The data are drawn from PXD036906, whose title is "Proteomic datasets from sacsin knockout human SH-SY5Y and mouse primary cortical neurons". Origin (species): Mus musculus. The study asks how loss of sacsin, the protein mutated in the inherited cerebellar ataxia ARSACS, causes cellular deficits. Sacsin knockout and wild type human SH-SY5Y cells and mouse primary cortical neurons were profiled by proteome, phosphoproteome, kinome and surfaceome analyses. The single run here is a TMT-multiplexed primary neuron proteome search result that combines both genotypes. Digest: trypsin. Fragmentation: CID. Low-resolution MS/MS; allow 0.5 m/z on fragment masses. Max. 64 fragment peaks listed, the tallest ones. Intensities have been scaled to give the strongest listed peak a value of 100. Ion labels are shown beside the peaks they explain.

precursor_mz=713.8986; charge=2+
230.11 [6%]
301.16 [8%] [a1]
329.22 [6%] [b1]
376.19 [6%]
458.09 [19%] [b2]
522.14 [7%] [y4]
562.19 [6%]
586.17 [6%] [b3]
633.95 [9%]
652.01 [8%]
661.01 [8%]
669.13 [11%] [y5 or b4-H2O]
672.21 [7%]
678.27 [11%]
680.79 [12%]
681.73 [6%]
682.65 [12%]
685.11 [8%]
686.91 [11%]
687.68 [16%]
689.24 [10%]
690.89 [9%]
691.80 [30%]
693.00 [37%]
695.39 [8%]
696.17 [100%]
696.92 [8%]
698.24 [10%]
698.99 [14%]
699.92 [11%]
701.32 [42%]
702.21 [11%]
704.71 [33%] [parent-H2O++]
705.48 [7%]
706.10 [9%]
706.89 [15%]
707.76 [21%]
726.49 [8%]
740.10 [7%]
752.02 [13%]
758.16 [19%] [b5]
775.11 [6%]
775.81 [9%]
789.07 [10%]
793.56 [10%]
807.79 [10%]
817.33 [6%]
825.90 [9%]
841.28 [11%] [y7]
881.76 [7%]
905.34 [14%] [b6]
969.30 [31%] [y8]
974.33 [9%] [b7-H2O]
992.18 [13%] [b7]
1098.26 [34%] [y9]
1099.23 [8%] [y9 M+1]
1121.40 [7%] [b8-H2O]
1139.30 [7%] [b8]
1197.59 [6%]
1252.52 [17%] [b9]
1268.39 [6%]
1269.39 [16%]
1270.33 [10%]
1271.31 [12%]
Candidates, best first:
- [+229.1629]-VEQTAFSFLR: 0.99
Mods: a TMT 6/10/11-plex tag on the N-terminus
Calculated mass: 1425.7819 Da
Error: +0.5 ppm
Bond coverage: 8 of 9
Protein match: Volume-regulated anion channel subunit LRRC8D (Lrrc8d, Q8BGR2)
Neutral mass: 1425.783 Da
Stretches of unproven order: T4-A5